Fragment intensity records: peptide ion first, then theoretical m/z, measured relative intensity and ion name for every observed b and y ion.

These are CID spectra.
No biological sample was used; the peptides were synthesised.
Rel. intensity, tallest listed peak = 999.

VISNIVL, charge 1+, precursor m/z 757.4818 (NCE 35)
300.192 10 b3
414.235 100 b4
458.297 30 y4
527.319 789 b5
626.387 999 b6
658.413 10 y6

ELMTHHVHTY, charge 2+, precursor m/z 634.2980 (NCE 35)
182.081 27 y1
243.134 80 b2
283.129 440 y2
328.661 13 y5++
374.174 107 b3
397.191 27 y6++
420.188 599 y3
447.714 120 y7++
475.222 173 b4
493.237 893 b8++
513.235 853 y8++
519.256 253 y4
543.761 999 b9++
569.777 400 y9++
612.281 493 b5
656.315 440 y5
749.340 266 b6
793.374 346 y6
848.408 746 b7
894.422 333 y7
985.467 333 b8
1025.462 120 y8

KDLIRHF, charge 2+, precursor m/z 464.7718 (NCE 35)
166.086 60 y1
244.129 140 b2
303.145 110 y2
343.211 90 y5++
357.213 90 b3
382.232 889 b6++
400.724 320 y6++
459.246 130 y3
470.297 10 b4
572.330 250 y4
626.398 120 b5
685.414 649 y5
763.457 90 b6
800.441 999 y6

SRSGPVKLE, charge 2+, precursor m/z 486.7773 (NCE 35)
148.060 20 y1
244.140 20 b2
261.145 190 y2
356.709 30 b7++
389.239 110 y3
413.251 999 b8++
584.315 300 b6
585.361 80 y5
712.410 380 b7
729.414 30 y7
825.494 10 b8

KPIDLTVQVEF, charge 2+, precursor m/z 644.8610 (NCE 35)
226.155 10 b2
295.129 130 y2
339.239 50 b3
394.197 110 y3
448.266 60 b8++
454.266 30 b4
497.800 290 b9++
522.256 210 y4
562.322 999 b10++
567.350 160 b5
621.324 140 y5
668.398 80 b6
722.372 50 y6
767.466 360 b7
835.456 20 y7
895.525 420 b8
950.483 20 y8
994.593 819 b9
1123.636 230 b10

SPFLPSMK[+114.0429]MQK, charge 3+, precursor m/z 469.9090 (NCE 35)
147.113 70 y1
185.092 140 b2
275.171 100 y2
324.679 160 y4++
332.160 290 b3
390.199 100 y5++
406.212 260 y3
433.715 60 y6++
445.245 519 b4
482.241 759 y7++
501.758 140 b8++
538.783 220 y8++
542.297 50 b5
567.278 30 b9++
612.317 999 y9++
629.329 180 b6
631.307 250 b10++
648.350 290 y4
660.844 150 y10++
760.370 80 b7
779.390 60 y5
866.422 20 y6
963.475 70 y7

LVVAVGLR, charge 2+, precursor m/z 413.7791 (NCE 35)
175.119 10 y1
213.160 480 b2
258.169 10 y5++
288.203 30 y2
307.703 90 y6++
312.228 120 b3
345.224 240 y3
357.237 20 y7++
383.265 150 b4
444.293 160 y4
482.334 260 b5
515.330 240 y5
539.355 80 b6
614.398 999 y6